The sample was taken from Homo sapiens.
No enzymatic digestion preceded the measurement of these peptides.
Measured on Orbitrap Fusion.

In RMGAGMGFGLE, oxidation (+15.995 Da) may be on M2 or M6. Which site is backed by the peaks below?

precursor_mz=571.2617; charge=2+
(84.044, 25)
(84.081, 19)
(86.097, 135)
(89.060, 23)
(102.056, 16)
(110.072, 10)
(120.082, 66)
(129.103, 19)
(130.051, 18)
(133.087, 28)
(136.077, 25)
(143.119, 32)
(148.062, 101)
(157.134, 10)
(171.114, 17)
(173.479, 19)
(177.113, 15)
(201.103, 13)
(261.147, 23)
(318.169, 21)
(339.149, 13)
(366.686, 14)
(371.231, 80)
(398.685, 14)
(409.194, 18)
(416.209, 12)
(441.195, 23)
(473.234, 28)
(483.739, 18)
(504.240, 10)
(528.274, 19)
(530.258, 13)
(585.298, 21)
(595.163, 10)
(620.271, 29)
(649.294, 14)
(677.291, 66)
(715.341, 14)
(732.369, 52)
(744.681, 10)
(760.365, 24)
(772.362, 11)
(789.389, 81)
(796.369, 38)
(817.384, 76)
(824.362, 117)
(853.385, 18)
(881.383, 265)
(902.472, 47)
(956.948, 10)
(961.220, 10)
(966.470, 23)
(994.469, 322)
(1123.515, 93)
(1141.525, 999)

M6 accounts for b4 at 416.209 and b5 at 473.234, which M2 cannot do. Site assignment: M6 (RMGAGM(ox)GFGLE).

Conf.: 99%
Fragment assignments:
| m/z | ion |
|---|---|
| 84.044 | imm(E-H2O) |
| 86.097 | imm(L/I) |
| 102.056 | imm(E) |
| 120.082 | imm(F) |
| 130.051 | y1-H2O |
| 148.062 | y1 |
| 261.147 | y2 |
| 318.169 | y3 |
| 339.149 | b7(2+) |
| 416.209 | b4 |
| 441.195 | b9(2+) |
| 473.234 | b5 |
| 620.271 | b6 |
| 649.294 | a7 |
| 677.291 | b7 |
| 760.365 | b8-CH4SO |
| 796.369 | a8 |
| 817.384 | b9-CH4SO |
| 824.362 | b8 |
| 853.385 | a9 |
| 881.383 | b9 |
| 966.470 | a10 |
| 994.469 | b10 |
| 1141.525 | precursor |